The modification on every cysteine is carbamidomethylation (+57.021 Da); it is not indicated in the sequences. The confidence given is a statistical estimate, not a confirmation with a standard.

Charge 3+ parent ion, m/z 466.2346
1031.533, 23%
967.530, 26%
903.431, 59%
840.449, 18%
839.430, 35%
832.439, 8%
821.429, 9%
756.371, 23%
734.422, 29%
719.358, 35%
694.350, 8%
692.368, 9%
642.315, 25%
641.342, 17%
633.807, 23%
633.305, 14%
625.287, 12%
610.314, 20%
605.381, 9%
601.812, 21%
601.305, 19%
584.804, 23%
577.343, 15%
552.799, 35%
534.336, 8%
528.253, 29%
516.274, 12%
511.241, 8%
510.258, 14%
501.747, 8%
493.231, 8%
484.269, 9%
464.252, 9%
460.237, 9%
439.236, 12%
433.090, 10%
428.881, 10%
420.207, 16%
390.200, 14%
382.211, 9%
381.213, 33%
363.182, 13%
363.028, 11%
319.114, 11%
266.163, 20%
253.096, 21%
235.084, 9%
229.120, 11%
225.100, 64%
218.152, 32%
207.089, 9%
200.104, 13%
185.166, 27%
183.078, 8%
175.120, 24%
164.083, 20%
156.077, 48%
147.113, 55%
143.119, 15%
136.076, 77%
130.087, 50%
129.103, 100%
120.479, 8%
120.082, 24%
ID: IDHKFDLM[+15.9949]YAK - 0.99
Mods: oxidation on M8; Calculated monoisotopic mass: 1395.6857 Da; Precursor error: -2.6 ppm; Share of listed intensity explained: 58%; Backbone bonds with an ion: 10 of 10; Precursor neutral mass: 1395.682 Da; Residues whose order the peaks leave open: none
Marked peaks: [(120.082, "immonium F"), (129.103, "y_1-H2O"), (130.087, "y_1-NH3"), (136.076, "immonium Y"), (147.113, "y_1"), (218.152, "y_2"), (229.120, "b_2"), (381.213, "y_3"), (390.200, "y_9^3"), (460.237, "precursor-H2O^3"), (464.252, "y_4-CH4SO"), (484.269, "y_8-CH4SO^2"), (516.274, "y_8^2"), (528.253, "y_4"), (552.799, "y_9-CH4SO^2"), (577.343, "y_5-CH4SO"), (584.804, "y_9^2"), (610.314, "y_10-CH4SO^2"), (633.305, "y_10-H2O^2"), (633.807, "y_10-NH3^2"), (641.342, "b_5"), (642.315, "y_10^2"), (692.368, "y_6-CH4SO"), (756.371, "b_6"), (839.430, "y_7-CH4SO"), (903.431, "y_7"), (967.530, "y_8-CH4SO"), (1031.533, "y_8")]

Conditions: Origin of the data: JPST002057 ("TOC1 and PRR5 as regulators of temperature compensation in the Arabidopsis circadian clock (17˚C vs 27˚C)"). The material is from Arabidopsis thaliana. Protease: trypsin. Fragmentation: HCD; instrument: Orbitrap Exploris 480.